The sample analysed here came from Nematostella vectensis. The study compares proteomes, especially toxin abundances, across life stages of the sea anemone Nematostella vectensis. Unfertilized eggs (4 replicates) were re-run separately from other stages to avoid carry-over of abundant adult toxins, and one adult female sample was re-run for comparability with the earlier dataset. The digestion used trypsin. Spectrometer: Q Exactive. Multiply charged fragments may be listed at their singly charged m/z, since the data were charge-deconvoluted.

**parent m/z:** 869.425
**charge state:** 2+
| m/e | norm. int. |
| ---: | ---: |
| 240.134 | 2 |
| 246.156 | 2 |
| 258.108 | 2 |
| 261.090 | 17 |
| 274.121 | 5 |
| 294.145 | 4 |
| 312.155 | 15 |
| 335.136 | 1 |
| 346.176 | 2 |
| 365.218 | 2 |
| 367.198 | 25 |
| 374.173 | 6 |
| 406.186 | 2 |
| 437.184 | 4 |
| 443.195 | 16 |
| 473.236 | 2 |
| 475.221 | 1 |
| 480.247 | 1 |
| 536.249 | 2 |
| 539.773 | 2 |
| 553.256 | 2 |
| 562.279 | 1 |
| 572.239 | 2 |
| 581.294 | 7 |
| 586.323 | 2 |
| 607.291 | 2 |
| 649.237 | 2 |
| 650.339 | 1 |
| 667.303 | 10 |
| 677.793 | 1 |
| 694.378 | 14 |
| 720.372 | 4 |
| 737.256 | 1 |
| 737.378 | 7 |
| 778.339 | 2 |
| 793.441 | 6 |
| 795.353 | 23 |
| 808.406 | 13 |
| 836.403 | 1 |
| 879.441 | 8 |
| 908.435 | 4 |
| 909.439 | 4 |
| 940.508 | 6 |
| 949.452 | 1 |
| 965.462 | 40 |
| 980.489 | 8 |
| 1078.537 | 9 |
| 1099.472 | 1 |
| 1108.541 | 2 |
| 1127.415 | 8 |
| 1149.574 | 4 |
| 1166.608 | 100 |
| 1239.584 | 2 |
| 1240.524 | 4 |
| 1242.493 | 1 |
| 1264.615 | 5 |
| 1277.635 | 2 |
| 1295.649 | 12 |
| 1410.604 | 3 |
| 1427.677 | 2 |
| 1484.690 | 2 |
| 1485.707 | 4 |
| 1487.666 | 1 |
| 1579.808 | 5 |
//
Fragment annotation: internal ME (261.09), b3-H2O (294.15), b3 (312.16), y3 (365.22), internal LME (374.17), b4 (443.20), internal PEFV (473.24), y4 (480.25), b5 (572.24), y5 (581.29), internal PEFVL (586.32), y6 (694.38), y7 (793.44), y8 (940.51), y10-NH3 (1149.57), y10 (1166.61), y11-H2O (1277.64), y11 (1295.65)
Ranked matches:
1. (pyro)-QSLMEPEFVLTDFAK: confident
Modified residues: cyclisation to pyroglutamate on the N-terminus; Elemental formula: C80H120N16O25S; Intensity explained: 49%; Backbone bonds with an ion: 9 of 14; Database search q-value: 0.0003; From protein: E1 ubiquitin-activating enzyme (NEMVEDRAFT_v1g129964, A7SSG6); Position in protein: 261-275; Precursor neutral mass: 1736.835 Da; Order not shown by the fragments: Q1-L3, P6-E7, F13-K15